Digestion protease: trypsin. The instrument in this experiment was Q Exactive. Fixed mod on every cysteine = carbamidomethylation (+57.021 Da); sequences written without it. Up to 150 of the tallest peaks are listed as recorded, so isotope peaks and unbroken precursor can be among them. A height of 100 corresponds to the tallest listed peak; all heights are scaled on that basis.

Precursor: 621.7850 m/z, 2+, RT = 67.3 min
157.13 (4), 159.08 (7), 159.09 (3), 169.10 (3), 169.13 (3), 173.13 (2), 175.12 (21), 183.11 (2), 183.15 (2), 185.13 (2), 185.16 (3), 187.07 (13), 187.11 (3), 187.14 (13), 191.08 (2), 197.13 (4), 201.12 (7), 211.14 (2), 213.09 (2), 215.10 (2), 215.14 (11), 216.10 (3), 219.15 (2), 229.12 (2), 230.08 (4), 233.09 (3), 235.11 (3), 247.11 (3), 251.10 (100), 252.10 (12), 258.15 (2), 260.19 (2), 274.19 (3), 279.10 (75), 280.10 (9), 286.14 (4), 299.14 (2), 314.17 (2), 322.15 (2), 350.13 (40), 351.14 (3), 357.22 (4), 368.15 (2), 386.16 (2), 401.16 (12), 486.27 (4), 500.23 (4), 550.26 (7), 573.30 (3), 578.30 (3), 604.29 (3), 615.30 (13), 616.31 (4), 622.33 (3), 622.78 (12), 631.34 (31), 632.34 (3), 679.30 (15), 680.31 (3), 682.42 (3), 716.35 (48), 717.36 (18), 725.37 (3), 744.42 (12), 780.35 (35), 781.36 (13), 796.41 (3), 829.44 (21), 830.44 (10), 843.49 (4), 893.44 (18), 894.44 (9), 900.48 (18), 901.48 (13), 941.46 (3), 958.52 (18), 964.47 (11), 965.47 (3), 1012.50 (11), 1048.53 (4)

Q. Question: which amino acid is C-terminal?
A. Arginine, written R.

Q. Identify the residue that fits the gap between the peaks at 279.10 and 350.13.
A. The gap equals 71.03 and corresponds to alanine (A), which has a residue mass of 71.04.

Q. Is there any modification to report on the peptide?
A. Yes, this peptide has oxidation on M9.

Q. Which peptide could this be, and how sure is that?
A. DYALTEEVM[Oxidation]R
Confidence in the match: firm
Close rivals: -

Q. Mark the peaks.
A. 251.10 a2+, 279.10 b2+, 716.35 y6-CH4SO+, 350.13 b3+, 780.35 y6+, 829.44 y7-CH4SO+, 175.12 y1+, 717.36 y6-CH4SO+ M+1, 893.44 y7+, 679.30 y5+, 615.30 y5-CH4SO+, 781.36 y6+ M+1, 187.14 internal-LT-CO, 252.10 a2+ M+1, 964.47 y8+, 215.14 internal-LT, 830.44 y7-CH4SO+ M+1, 894.44 y7+ M+1, 280.10 b2+ M+1, 550.26 y4+, 201.12 internal-EV-CO, 616.31 y5-CH4SO+ M+1, 197.13 internal-LT-H2O, 157.13 internal-AL-CO, 357.22 y3-CH4SO+, 486.27 y4-CH4SO+, 351.14 b3+ M+1, 680.31 y5+ M+1, 965.47 y8+ M+1, 235.11 internal-YA, 229.12 internal-EV, 322.15 y2+, 185.13 internal-AL

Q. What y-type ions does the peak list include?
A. y1, y2, y4, y5, y6, y7 and y8.

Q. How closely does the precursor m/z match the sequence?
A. The deviation from the calculated m/z of 621.7872 is -3.5 ppm.

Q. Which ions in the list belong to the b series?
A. b2 and b3.

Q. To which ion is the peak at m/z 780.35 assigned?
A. The identity of the m/z 780.35 peak is y6+: the last 6 residues (TEEVMR), charge 1+.